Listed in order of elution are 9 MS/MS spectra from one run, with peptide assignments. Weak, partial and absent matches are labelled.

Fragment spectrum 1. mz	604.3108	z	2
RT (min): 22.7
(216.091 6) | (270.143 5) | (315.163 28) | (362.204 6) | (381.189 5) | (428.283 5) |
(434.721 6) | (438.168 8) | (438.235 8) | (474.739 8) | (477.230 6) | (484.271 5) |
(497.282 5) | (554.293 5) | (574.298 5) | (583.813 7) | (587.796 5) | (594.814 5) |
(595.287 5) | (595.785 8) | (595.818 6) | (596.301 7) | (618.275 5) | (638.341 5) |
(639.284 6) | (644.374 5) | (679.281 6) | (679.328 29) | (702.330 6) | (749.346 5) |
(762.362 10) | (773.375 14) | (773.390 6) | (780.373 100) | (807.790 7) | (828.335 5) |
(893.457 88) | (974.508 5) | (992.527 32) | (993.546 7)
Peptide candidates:
#1 TNVLTSETSQK | strong, 95%
Theoretical neutral mass: 1206.6092 Da | Error: -1.8 ppm | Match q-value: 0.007
Annotation:
(216.091 6) (none) | (270.143 5) (none) | (315.163 28) (b3) | (362.204 6) (y3) | (381.189 5) (none) | (428.283 5) (none) |
(434.721 6) (none) | (438.168 8) (none) | (438.235 8) (none) | (474.739 8) (none) | (477.230 6) (none) | (484.271 5) (none) |
(497.282 5) (none) | (554.293 5) (none) | (574.298 5) (none) | (583.813 7) (none) | (587.796 5) (none) | (594.814 5) (none) |
(595.287 5) (none) | (595.785 8) (none) | (595.818 6) (none) | (596.301 7) (none) | (618.275 5) (none) | (638.341 5) (none) |
(639.284 6) (none) | (644.374 5) (none) | (679.281 6) (none) | (679.328 29) (y6) | (702.330 6) (none) | (749.346 5) (none) |
(762.362 10) (y7-H2O) | (773.375 14) (none) | (773.390 6) (none) | (780.373 100) (y7) | (807.790 7) (none) | (828.335 5) (none) |
(893.457 88) (y8) | (974.508 5) (y9-H2O) | (992.527 32) (y9) | (993.546 7) (none)

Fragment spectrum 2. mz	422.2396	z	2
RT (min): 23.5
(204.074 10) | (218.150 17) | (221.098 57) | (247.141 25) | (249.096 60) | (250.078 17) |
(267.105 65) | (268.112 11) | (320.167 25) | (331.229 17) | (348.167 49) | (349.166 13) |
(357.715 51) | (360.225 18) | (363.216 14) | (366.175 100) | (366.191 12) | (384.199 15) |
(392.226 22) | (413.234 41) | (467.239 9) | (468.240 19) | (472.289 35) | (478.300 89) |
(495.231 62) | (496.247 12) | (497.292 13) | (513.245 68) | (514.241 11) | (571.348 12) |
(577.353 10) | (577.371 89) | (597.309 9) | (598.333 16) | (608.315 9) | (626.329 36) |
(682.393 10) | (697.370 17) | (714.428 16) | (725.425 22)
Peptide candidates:
#1 VFHEIAK | weak, 40%
Annotation:
(204.074 10) (none) | (218.150 17) (y2) | (221.098 57) (none) | (247.141 25) (b2) | (249.096 60) (none) | (250.078 17) (none) |
(267.105 65) (none) | (268.112 11) (none) | (320.167 25) (none) | (331.229 17) (y3) | (348.167 49) (none) | (349.166 13) (none) |
(357.715 51) (none) | (360.225 18) (none) | (363.216 14) (none) | (366.175 100) (none) | (366.191 12) (b3-H2O) | (384.199 15) (b3) |
(392.226 22) (none) | (413.234 41) (precursor-H2O 2+) | (467.239 9) (none) | (468.240 19) (none) | (472.289 35) (none) | (478.300 89) (none) |
(495.231 62) (b4-H2O) | (496.247 12) (none) | (497.292 13) (none) | (513.245 68) (b4) | (514.241 11) (none) | (571.348 12) (none) |
(577.353 10) (none) | (577.371 89) (none) | (597.309 9) (none) | (598.333 16) (a5) | (608.315 9) (b5-H2O) | (626.329 36) (b5) |
(682.393 10) (none) | (697.370 17) (b6) | (714.428 16) (none) | (725.425 22) (none)

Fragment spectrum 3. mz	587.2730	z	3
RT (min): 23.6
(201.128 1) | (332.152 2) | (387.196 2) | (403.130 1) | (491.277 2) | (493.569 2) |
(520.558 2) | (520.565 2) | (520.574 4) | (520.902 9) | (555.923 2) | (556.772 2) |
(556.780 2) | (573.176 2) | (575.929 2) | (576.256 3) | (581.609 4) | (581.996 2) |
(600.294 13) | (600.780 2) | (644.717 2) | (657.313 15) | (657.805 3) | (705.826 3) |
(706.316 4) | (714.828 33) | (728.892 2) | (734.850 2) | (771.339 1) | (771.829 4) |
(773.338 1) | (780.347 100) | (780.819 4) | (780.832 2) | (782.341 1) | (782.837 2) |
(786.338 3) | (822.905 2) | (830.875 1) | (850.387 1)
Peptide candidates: unidentified

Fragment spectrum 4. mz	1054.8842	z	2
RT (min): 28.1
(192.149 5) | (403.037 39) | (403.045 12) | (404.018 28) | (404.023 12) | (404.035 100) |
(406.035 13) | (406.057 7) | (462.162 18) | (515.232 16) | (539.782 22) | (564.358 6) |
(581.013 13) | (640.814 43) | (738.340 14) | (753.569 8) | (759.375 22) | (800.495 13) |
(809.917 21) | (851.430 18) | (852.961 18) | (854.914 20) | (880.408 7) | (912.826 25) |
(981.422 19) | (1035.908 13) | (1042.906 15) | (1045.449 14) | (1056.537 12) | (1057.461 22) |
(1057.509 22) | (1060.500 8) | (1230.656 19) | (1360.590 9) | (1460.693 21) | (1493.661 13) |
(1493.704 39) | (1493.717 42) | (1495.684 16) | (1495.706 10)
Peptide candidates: unassigned

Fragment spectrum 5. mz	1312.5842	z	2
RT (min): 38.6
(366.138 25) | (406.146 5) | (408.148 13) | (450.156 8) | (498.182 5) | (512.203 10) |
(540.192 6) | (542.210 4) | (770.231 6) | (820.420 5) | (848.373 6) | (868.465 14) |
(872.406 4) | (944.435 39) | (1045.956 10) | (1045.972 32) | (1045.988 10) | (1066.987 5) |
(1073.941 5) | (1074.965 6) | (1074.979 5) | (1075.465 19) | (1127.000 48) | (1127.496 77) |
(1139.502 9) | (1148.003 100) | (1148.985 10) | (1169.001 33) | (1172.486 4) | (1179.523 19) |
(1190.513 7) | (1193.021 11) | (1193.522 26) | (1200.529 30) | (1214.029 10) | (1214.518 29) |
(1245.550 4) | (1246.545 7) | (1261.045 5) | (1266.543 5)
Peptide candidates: unassigned

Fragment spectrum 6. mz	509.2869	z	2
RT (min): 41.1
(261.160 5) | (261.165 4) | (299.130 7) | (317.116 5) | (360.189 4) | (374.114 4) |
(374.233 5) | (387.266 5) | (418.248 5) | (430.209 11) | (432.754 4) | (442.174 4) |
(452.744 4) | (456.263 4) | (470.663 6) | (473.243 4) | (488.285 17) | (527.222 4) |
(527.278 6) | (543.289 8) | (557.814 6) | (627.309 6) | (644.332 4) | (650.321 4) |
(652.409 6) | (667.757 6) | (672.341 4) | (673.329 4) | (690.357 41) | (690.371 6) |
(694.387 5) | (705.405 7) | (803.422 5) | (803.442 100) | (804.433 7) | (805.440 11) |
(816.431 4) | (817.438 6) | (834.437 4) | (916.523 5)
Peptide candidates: no reliable match

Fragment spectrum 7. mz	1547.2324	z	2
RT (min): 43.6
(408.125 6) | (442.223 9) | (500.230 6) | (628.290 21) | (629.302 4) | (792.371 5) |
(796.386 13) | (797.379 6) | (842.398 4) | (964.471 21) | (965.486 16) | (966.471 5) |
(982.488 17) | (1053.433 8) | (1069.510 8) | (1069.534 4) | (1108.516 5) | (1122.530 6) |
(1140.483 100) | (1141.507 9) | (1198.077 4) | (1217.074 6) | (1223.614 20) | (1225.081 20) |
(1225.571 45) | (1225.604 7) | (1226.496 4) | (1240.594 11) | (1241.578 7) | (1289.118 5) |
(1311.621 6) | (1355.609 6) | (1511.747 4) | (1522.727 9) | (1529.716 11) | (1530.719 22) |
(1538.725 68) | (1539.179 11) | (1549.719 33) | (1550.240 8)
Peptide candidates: unidentified

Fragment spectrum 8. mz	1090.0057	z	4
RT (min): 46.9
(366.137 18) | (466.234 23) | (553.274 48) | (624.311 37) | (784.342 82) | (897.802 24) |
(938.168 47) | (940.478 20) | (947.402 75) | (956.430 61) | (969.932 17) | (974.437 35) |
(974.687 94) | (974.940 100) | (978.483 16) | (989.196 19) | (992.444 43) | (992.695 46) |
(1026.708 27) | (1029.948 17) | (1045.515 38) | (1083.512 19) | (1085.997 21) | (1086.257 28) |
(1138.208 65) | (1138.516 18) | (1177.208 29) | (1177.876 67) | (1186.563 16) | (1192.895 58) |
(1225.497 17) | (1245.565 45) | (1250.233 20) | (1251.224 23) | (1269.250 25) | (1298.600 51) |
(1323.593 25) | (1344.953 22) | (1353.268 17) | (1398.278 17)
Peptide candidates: no peptide assigned

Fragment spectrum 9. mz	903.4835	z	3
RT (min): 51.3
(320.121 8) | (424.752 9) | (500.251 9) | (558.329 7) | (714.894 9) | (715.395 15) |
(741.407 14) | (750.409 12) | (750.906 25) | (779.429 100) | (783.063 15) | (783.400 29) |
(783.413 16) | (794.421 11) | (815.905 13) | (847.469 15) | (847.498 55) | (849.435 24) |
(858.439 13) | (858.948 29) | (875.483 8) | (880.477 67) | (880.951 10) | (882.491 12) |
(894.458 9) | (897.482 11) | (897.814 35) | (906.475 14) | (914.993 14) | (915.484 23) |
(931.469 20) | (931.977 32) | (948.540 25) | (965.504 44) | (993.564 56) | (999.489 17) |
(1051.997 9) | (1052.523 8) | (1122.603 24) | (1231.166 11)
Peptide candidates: not identified

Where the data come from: Derived from Candidatus Lokiarchaeum ossiferum. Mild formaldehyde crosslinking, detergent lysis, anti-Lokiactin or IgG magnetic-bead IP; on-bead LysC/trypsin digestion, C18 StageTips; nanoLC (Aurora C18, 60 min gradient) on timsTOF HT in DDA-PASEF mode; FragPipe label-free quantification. Sample conditions: material: formaldehyde-crosslinked cell lysate; treatment: IgG beads (control); extract: immunoprecipitation, on-bead digest. Peptides were produced with trypsin as the protease. Instrument used: timsTOF HT.